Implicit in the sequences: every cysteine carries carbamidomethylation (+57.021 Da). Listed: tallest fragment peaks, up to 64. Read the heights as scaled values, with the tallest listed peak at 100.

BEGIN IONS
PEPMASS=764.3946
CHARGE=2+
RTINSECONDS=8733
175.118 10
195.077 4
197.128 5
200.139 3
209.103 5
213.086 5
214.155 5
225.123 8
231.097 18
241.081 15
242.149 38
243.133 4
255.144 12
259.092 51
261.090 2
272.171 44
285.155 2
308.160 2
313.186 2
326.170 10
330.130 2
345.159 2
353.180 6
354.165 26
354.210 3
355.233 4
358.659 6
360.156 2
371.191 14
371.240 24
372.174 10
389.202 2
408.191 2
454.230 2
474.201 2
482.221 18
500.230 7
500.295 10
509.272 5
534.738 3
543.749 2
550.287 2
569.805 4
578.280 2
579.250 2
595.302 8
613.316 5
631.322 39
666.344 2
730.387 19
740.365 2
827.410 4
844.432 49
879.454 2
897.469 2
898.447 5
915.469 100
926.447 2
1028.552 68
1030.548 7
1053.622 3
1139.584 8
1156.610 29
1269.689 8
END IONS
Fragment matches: 175.12: y1 +R; 272.17: y2 +P; 371.24: y3 +V; 631.32: y5 +ME; 730.39: y6 +V; 844.43: y7 +N; 915.47: y8 +A; 1028.55: y9 +L; 1156.61: y10 +Q; 1269.69: y11 +L; 259.09: b2 +EE; 372.17: b3 +L; 500.23: b4 +Q; 613.32: b5 +L; 897.47: b8 +ANV; 255.14: y2-NH3; 354.21: y3-NH3; 827.41: y7-NH3; 898.45: y8-NH3; 1139.58: y10-NH3; 569.81: y10-H2O++; 241.08: b2-H2O; 354.17: b3-H2O; 482.22: b4-H2O; 595.30: b5-H2O; 666.34: b6-H2O; 879.45: b8-H2O; 231.10: a2; 197.13: int. VP; 214.16: int. LQ-CO; 225.12: int. EL-H2O; 242.15: int. LQ; 243.13: int. EL; 261.09: int. ME; 285.16: int. ANV; 308.16: int. EVP-H2O; 313.19: int. QLA; 326.17: int. EVP; 345.16: int. NVM; 353.18: int. ELQ-H2O; 355.23: int. LQL; 360.16: int. VME; 371.19: int. ELQ; 474.20: int. NVME
Candidate: EELQLANVMEVPR
ID confidence: 99%
PTMs: none
Elemental formula: C65H110N18O22S
Calculated monoisotopic mass: 1526.7763 Da
Matched intensity: 91%
Species: Pseudomonas aeruginosa
Measured neutral mass: 1526.775 Da
Stretches of unproven order: M9-E10

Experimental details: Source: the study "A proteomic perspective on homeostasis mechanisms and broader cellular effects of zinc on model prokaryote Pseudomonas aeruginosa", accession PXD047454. Species: Pseudomonas aeruginosa PAO1. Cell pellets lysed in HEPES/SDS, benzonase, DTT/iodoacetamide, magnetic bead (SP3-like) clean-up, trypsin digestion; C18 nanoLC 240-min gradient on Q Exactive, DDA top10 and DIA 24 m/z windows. Proteins were subjected to digestion with trypsin. Data acquired on Q Exactive.